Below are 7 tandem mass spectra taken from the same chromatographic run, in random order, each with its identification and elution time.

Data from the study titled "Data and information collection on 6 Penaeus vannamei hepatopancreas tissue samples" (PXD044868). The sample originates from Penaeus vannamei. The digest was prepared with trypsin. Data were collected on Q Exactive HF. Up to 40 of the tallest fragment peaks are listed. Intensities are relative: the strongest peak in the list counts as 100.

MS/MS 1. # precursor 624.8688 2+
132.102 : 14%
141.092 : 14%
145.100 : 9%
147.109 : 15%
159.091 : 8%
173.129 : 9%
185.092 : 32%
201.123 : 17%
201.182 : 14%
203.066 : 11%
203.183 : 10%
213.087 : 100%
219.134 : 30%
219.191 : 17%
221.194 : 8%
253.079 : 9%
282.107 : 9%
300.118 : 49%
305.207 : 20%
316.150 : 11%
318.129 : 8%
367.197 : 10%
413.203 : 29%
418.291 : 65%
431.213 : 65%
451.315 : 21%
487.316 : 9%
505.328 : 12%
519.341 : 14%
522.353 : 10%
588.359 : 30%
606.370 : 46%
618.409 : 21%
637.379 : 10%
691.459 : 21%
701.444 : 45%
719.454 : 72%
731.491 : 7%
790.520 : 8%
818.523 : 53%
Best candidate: (+304.21)-ITSLVPDSL
Match confidence: 99%
Annotated peaks: y1 at 132.102, y2 at 219.134, y4 at 431.213, b1 at 418.291, b2 at 519.341, b3 at 606.370, b4 at 719.454, b5 at 818.523, y2-H2O at 201.123, y3-H2O at 316.150, y4-H2O at 413.203, b3-H2O at 588.359, b4-H2O at 701.444, a4 at 691.459, internal PD-CO at 185.092, internal DS at 203.066, internal PD at 213.087, internal PDS-H2O at 282.107, internal PDS at 300.118
Eluted at 54.8 min

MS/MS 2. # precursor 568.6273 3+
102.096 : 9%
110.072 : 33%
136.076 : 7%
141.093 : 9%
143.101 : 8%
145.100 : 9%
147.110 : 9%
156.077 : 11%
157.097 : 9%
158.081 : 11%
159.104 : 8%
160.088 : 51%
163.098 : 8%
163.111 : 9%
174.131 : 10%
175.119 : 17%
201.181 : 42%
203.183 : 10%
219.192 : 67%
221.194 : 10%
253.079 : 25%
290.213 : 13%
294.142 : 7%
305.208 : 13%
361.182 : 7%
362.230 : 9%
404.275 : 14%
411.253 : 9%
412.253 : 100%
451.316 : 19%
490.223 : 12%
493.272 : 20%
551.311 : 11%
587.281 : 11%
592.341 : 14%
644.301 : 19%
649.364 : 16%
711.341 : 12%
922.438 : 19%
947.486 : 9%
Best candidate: (+304.21)-GMVGPSGGLGPQ(+0.98)GER
Match confidence: 99%
Annotated peaks: y1 at 175.119, y3 at 361.182, y4 at 490.223, y5 at 587.281, y5^2+ at 294.142, y6 at 644.301, b1 at 362.230, b2 at 493.272, b3 at 592.341, b4 at 649.364, b8 at 947.486
Eluted at 30.4 min

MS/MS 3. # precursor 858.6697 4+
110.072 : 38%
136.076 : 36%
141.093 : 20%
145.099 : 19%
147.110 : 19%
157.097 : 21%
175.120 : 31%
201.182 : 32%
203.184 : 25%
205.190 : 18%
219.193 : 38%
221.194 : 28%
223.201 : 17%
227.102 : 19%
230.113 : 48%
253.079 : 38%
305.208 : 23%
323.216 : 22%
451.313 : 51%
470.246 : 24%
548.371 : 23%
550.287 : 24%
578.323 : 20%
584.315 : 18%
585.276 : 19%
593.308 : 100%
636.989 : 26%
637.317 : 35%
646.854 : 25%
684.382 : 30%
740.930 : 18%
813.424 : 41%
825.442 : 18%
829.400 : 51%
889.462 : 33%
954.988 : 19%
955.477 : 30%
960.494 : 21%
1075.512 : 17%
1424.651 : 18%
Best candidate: (+304.21)-K(+304.21)STDDHLENEMVFDSN(+0.98)FETLSHAR
Match confidence: 95%
Annotated peaks: y1 at 175.120, y4 at 470.246, y6 at 684.382, y7 at 813.424, y8 at 960.494, y9 at 1075.512, y12 at 1424.651, b5^2+ at 578.323, b6^2+ at 646.854, b9^3+ at 550.287, b10^2+ at 889.462, b10^3+ at 593.308, b11^2+ at 954.988, b11^3+ at 636.989, H immonium at 110.072
Eluted at 43.2 min

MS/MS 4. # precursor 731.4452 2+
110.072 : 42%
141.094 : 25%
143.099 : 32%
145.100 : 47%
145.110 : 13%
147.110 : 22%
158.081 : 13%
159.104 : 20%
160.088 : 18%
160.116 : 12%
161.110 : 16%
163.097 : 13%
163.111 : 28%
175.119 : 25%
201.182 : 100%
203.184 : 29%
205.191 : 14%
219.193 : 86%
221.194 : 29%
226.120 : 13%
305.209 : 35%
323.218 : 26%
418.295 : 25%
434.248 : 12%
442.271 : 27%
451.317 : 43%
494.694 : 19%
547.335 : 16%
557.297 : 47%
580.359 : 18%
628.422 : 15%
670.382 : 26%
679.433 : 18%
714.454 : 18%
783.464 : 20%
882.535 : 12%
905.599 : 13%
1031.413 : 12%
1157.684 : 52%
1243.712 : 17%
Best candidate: (+304.21)-HDLIVEK(+304.21)
Match confidence: 99%
Annotated peaks: y1 at 451.317, y2 at 580.359, y3 at 679.433, y5 at 905.599, b1 at 442.271, b2 at 557.297, b3 at 670.382, b4 at 783.464, b5 at 882.535, H immonium at 110.072
Eluted at 27.9 min

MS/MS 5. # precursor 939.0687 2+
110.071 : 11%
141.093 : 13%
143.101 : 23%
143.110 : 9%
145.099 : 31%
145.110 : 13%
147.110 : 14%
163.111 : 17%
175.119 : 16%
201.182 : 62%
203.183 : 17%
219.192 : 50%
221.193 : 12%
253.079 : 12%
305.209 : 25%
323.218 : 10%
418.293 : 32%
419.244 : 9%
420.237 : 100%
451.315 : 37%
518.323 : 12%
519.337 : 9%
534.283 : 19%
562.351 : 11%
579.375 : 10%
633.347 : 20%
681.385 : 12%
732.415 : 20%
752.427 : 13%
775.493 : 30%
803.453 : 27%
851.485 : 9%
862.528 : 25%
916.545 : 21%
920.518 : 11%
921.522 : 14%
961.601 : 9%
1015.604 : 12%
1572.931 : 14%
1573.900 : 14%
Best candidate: (+304.21)-N(+0.98)NVVAIVSPVQK(+304.21)
Match confidence: 98%
Annotated peaks: y1 at 451.315, y2 at 579.375, y4 at 775.493, y5 at 862.528, y6 at 961.601, b1 at 420.237, b2 at 534.283, b3 at 633.347, b4 at 732.415, b5 at 803.453, b6 at 916.545, b7 at 1015.604, y2-NH3 at 562.351, intact tag at 305.209
Eluted at 39.0 min

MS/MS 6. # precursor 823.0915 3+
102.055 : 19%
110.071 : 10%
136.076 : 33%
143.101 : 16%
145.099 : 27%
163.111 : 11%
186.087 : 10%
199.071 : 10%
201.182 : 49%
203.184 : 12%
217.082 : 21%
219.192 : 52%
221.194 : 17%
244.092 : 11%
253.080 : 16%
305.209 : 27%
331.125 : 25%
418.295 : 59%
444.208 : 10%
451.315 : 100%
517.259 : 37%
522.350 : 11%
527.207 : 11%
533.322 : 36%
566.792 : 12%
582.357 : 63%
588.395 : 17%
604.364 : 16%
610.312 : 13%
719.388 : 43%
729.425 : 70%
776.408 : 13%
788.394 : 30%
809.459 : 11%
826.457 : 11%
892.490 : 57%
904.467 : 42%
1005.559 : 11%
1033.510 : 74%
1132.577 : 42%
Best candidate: (+304.21)-IN(+0.98)ADGQEVSENLYFMK(+304.21)
Match confidence: 99%
Annotated peaks: y1 at 451.315, y2 at 582.357, y3 at 729.425, y4 at 892.490, b1 at 418.295, b2 at 533.322, b3 at 604.364, b4 at 719.388, b5 at 776.408, b6 at 904.467, b7 at 1033.510, b8 at 1132.577, internal GQ at 186.087, internal SE-H2O at 199.071, internal SE at 217.082, internal EN at 244.092, internal SEN at 331.125, internal QEVS at 444.208, E immonium at 102.055, Y immonium at 136.076, intact tag at 305.209
Eluted at 48.6 min

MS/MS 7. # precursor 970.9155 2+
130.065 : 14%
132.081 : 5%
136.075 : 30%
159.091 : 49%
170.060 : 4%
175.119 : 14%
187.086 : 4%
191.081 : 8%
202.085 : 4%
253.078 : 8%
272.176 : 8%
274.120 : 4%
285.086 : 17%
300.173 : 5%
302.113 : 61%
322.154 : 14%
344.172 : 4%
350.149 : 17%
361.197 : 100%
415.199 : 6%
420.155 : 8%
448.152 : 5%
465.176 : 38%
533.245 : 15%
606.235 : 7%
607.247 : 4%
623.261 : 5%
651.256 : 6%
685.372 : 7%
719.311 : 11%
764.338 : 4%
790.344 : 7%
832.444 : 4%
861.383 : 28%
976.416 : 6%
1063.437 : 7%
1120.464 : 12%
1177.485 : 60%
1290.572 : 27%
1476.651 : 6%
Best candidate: WDYWLGGSDAAGEGDWR
Match confidence: 99%
Annotated peaks: y1 at 175.119, y2 at 361.197, y4 at 533.245, y6 at 719.311, y7 at 790.344, y8 at 861.383, y9 at 976.416, y10 at 1063.437, y11 at 1120.464, y12 at 1177.485, y13 at 1290.572, y14 at 1476.651, b2 at 302.113, b3 at 465.176, b4 at 651.256, b5 at 764.338, y2-NH3 at 344.172, a2 at 274.120, a4 at 623.261, internal WL-CO at 272.176, internal WL at 300.173, internal YW-CO at 322.154, internal YW at 350.149, Y immonium at 136.075, W immonium at 159.091
Eluted at 51.6 min